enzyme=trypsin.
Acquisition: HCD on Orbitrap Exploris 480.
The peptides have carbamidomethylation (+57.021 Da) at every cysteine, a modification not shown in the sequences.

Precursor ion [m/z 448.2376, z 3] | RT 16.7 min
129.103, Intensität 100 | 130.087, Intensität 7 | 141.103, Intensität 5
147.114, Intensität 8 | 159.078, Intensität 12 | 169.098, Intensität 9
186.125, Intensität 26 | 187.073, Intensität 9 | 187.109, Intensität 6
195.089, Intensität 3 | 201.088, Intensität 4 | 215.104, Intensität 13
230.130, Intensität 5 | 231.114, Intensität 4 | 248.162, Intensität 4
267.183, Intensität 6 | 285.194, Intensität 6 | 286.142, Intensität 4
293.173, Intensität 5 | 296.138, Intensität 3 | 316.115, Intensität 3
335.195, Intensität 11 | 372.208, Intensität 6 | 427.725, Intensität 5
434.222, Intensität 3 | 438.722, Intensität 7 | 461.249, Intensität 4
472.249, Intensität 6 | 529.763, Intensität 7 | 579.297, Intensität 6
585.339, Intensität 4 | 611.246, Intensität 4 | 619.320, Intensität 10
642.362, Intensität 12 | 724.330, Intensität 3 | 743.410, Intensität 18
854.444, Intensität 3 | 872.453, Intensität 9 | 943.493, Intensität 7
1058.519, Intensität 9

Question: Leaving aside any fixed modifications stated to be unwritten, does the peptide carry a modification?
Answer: Modifications to report: none.

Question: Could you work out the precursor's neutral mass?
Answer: 1341.691 Da, i.e. (m/z − 1.00728) × 3.

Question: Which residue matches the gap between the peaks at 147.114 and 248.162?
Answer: Taking the difference yields 101.048, in agreement with threonine (T), residue mass 101.048.

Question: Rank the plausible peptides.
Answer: GKVDAETGHISTK
Posterior probability: 0.99

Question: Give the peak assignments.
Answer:
  129.10 y1-H2O
  130.09 y1-NH3
  147.11 y1
  159.08 internal-TG
  169.10 b2-NH3
  186.13 b2
  187.07 internal-DA
  187.11 internal-VD-CO
  195.09 internal-GH
  201.09 internal-AE
  215.10 internal-VD
  248.16 y2
  267.18 b3-H2O
  285.19 b3
  286.14 internal-VDA
  293.17 y5^2+
  296.14 internal-TGH
  316.12 internal-DAE
  335.20 y3
  372.21 y7^2+
  427.73 y8-H2O^2+
  472.25 y9^2+
  529.76 y10^2+
  579.30 y11^2+
  585.34 y5
  642.36 y6
  743.41 y7
  854.44 y8-H2O
  872.45 y8
  943.49 y9
  1058.52 y10

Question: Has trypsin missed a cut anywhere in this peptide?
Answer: Cleavage did not occur after K2; the total is 1.

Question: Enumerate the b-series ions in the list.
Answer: b2 and b3.

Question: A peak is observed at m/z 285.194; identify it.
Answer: The ion observed at m/z 285.194 is b3. It represents the first 3 residues (GKV), charge 1+.